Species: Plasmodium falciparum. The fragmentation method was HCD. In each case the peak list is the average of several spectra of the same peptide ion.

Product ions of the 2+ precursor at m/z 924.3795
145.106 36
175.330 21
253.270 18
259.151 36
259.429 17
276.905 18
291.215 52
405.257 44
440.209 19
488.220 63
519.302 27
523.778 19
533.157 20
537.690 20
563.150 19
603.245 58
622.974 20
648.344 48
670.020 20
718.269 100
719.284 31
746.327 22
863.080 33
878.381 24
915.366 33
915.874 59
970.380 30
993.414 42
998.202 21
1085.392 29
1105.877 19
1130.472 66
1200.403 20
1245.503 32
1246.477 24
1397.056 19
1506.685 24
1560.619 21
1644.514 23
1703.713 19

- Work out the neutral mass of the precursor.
  The neutral mass is 1846.744 Da, from (m/z − 1.00728) × 2.

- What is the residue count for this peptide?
  The peptide is 13 residues long.

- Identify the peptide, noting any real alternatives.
  1) [iTRAQ4plex]-NNDDDHDDDENNK[iTRAQ4plex]: 0.99

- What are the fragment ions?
  145.106 = tag ion; 259.151 = b1; 291.215 = y1; 405.257 = y2; 488.220 = b3; 519.302 = y3; 603.245 = b4; 648.344 = y4; 718.269 = b5; 719.284 = b5 isotope; 746.327 = y5-NH3; 878.381 = y6; 915.366 = parent-H2O^2; 915.874 = parent-NH3^2; 970.380 = b7; 993.414 = y7; 1085.392 = b8; 1130.472 = y8; 1200.403 = b9; 1245.503 = y9

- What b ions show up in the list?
  b1, b3, b4, b5, b7, b8 and b9.

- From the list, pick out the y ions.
  y1, y2, y3, y4, y6, y7, y8 and y9.

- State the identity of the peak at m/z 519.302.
  Peak at m/z 519.302, assigned y3: the last 3 residues (NNK), charge 1+.